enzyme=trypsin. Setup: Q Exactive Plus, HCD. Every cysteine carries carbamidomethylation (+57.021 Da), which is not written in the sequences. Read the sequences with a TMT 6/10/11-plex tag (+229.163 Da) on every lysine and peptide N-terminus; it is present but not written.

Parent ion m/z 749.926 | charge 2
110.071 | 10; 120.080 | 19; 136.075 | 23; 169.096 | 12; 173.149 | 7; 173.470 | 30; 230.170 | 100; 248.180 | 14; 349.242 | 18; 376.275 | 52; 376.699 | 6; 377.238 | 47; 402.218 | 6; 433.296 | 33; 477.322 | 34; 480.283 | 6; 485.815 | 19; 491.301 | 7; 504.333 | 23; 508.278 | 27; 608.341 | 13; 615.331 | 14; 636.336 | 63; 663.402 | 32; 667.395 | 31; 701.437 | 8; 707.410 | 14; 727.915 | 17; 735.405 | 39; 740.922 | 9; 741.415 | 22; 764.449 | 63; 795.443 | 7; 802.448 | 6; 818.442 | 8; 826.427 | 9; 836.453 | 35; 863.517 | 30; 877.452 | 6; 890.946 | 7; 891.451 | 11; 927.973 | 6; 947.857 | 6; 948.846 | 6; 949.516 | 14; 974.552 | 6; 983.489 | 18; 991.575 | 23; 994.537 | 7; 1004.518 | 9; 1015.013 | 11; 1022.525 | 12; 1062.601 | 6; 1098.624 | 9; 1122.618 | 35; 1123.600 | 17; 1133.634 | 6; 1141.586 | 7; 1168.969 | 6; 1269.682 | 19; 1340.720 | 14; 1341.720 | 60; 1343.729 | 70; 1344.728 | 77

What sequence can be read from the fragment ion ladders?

Given a precursor m/z of 749.926 and a charge of 2+, the neutral mass equals 1497.837 Da.

We read the y series from the C-terminus, starting from water plus a proton (19.018):
y1 376.275: +357.257 = K(+229.16)
y2 477.322: +101.047 = T
y3 663.402: +186.080 = W
y4 764.449: +101.047 = T
y5 863.517: +99.068 = V
y6 991.575: +128.058 = Q
y7 1122.618: +131.043 = M
End of the y ladder to MH+: 376.23 = F with the terminal +229.16

Beginning at a proton (1.007), read the b ions from the N-terminus:
b1 377.238: +376.231 = F with the terminal +229.16
b2 508.278: +131.040 = M
b3 636.336: +128.058 = Q
b4 735.405: +99.069 = V
b5 836.453: +101.048 = T
b6 1022.525: +186.072 = W
From the end of the b ladder to the whole peptide (MH+, less water): 458.31 = a gap that may be K(+229.16) + T (this step gives no order)

The match is FMQVTWTK (calculated mass 1497.842 Da).

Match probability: 99%
Fragment annotation: 230.170 is cleaved tag; 764.449 is y4; 636.336 is b3; 376.275 is y1; 377.238 is b1; 735.405 is b4; 836.453 is b5; 1122.618 is y7; 477.322 is y2; 663.402 is y3; 863.517 is y5; 508.278 is b2; 991.575 is y6; 741.415 is precursor-NH3++; 120.080 is imm(F); 349.242 is a1; 707.410 is a4; 608.341 is a3; 1022.525 is b6; 1004.518 is b6-H2O; 740.922 is precursor-H2O++; 818.442 is b5-H2O; 994.537 is a6; 974.552 is y6-NH3; 480.283 is a2